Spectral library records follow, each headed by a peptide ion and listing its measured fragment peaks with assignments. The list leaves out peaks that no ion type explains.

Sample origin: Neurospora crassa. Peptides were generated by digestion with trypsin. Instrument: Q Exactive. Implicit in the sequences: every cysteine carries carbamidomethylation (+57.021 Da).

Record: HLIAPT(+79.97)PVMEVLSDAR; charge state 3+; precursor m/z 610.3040
1) 102.055  46 "imm(E)"
2) 104.053  12 "imm(M)"
3) 110.072  72 "imm(H)"
4) 112.088  28 "imm(R-NH3)"
5) 158.093  12 "y1-NH3+"
6) 175.119  100 "y1+"
7) 223.156  13 "a2+"
8) 246.155  81 "y2+"
9) 251.150  31 "b2+"
10) 356.712  29 "b7-H3PO4++"
11) 435.270  40 "b4+"
12) 448.214  13 "y4+"
13) 615.365  24 "b6-H3PO4+"
14) 660.363  21 "y6+"
15) 789.409  13 "y7+"
16) 902.449  11 "y8-H2O+"
17) 920.455  33 "y8+"
Chance of being right: 99%